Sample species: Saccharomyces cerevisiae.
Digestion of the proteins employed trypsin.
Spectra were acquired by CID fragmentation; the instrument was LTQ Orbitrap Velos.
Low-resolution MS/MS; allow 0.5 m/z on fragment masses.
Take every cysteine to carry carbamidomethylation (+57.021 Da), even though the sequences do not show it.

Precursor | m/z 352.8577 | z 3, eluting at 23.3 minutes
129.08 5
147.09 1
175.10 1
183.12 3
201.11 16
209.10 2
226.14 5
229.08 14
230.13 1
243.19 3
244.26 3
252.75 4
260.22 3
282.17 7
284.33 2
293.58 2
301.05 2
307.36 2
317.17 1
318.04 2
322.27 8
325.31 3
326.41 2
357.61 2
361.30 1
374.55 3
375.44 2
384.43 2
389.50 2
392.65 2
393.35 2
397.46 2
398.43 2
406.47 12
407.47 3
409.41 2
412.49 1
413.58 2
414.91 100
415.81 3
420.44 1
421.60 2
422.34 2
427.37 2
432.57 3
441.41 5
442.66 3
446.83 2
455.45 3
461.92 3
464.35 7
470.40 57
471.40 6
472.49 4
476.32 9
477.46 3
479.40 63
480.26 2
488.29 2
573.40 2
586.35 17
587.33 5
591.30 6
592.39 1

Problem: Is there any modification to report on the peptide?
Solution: None to report.

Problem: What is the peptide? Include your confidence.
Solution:
1) VENKPQWR [very high]

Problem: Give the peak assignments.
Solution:
m/z 201.11: a2+
m/z 229.08: b2+
m/z 406.47: y6-NH3++
m/z 414.91: y6++
m/z 470.40: y7-H2O++
m/z 479.40: y7++
m/z 586.35: y4+
m/z 587.33: y4+ iso1

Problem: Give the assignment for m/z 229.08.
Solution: That peak, m/z 229.08, is b2+: the first 2 residues (VE), charge 1+.

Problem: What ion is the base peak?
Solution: m/z 414.91 is y6++: the last 6 residues (NKPQWR), charge 2+.

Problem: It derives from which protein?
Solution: Phospholipid-transporting ATPase accessory subunit CDC50 (CDC50, P25656), residues 105 to 112.

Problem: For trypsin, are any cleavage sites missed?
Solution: Missed cleavages: none.